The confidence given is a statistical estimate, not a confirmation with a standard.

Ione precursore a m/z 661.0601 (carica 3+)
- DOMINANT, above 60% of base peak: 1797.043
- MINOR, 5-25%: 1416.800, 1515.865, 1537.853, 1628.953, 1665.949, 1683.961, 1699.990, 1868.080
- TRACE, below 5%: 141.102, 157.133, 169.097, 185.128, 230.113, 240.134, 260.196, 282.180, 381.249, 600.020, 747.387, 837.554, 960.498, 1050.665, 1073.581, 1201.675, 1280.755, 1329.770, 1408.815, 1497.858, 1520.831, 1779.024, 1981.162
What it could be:
1. IAPALVSKKLNVTEQEKI: 0.99
Modifications: none | Monoisotopic mass: 1980.1619 Da | Bond coverage: 12 of 17 | Source protein: Alpha-enolase (ENO1, P06733) | Protein positions: 73-90 | Protein's organism: Homo sapiens | Neutral mass: 1980.158 Da | Order not fixed by the main ion series: N11-V12, T13-E16, K17-I18
Fragment ions:
m/z 1797.043: y16
m/z 1628.953: y14
m/z 1868.080: y17
m/z 1515.865: y13
m/z 1699.990: y15
m/z 1416.800: y12
m/z 1981.162: prec
m/z 169.097: internal AP
m/z 1779.024: y16-H2O
m/z 282.180: b3
m/z 157.133: a2
m/z 185.128: b2
m/z 747.387: y6
m/z 141.102: internal AP-CO
m/z 1497.858: y13-H2O
m/z 1201.675: y10
m/z 1329.770: y11
m/z 260.196: y2
m/z 960.498: y8
m/z 381.249: internal PALV
m/z 240.134: internal APA
m/z 1073.581: y9

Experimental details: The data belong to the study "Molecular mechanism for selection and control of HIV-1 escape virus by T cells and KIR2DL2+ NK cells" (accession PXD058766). Organisms in this study: Homo sapiens and Human immunodeficiency virus 1. The sample: strain: CD4.221-C*12:02; material: B lymphoblastoid cells; treatment: HIV-1 NL4-3 infection; genotype: virus wild type; time: 3 days post infection; extract: HLA class I peptides (W6/32 immunoprecipitation); fraction: odd fraction pool. Protease treatment was omitted before the peptides were measured. Tandem mass spectra were obtained on Q Exactive HF.